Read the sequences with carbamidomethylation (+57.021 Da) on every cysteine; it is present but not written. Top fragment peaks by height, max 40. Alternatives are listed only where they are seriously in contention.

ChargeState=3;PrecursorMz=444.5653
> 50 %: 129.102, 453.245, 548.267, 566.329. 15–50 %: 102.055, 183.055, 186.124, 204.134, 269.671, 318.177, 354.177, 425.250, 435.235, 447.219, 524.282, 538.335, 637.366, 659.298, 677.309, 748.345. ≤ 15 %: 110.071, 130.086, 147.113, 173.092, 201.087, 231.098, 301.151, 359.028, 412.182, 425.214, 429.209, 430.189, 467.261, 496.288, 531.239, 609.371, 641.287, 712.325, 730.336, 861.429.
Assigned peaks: 147.113 (y1), 204.134 (y2), 318.177 (y3), 447.219 (y4), 548.267 (y5), 677.309 (y6), 748.345 (y7), 861.429 (y8), 129.102 (y1-H2O), 130.086 (y1-NH3), 186.124 (y2-H2O), 301.151 (y3-NH3), 429.209 (y4-H2O), 430.189 (y4-NH3), 531.239 (y5-NH3), 659.298 (y6-H2O), 730.336 (y7-H2O), 354.177 (b4-H2O), 453.245 (b5-H2O), 566.329 (b6-H2O), 637.366 (b7-H2O), 102.055 (a1), 173.092 (internal AE-CO), 201.087 (internal AE), 231.098 (internal ET)
Call: EGGKVIAETENGK
How sure: 99%
Close rivals: none found
Precursor mass error: +0.9 ppm | Matched intensity: 76% | Backbone bonds with an ion: 8 of 12 | Species: Homo sapiens | Order not shown by the fragments: E1-V5

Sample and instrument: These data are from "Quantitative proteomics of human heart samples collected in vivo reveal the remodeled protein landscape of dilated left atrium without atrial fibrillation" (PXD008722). Sample origin: Homo sapiens. Cleaved with trypsin. Instrument: Q Exactive; fragmentation: HCD.